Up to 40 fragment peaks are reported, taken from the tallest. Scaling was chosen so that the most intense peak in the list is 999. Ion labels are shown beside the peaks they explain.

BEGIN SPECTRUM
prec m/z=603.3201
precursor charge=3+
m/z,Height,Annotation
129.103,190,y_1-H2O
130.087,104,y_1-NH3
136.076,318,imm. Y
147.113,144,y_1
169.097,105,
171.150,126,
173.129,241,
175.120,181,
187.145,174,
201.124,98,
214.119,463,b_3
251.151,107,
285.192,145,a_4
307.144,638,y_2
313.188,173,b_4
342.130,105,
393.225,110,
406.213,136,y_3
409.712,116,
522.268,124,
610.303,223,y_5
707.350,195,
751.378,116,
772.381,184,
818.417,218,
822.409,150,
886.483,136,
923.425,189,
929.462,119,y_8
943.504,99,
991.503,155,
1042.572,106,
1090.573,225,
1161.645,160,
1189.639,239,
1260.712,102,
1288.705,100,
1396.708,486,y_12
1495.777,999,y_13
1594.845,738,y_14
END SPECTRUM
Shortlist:
  GGVVVVRPDGYVGFVC[Carbamidomethyl]K, probability 0.99
Elemental formula: C82H130N22O22S
Mass error: -3.6 ppm
Bond coverage: 8 of 16
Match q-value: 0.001
Source protein: Phenol 2-monooxygenase (SMACR_06784, A0A8S8ZNQ0)
Position in protein: 602-618
Species: Sordaria macrospora
Residues the ladder does not order: G1-V3, V6-D9, G10-V12, G13-F14

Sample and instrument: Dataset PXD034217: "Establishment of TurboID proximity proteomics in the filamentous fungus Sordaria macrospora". The sample was taken from Sordaria macrospora. The sample: material: mycelium; medium: Sordaria Westergaard's medium with 50 nM biotin and 40 mg/L arginine; time: 4 days growth; treatment: biotin boost 10 µM, 30 min; extract: biotin affinity purification (Strep-Tactin). Proteins were digested with trypsin. What were the spectra measured on? Q Exactive HF. Fragments with a clear isotope pattern were recalculated as singly charged ions.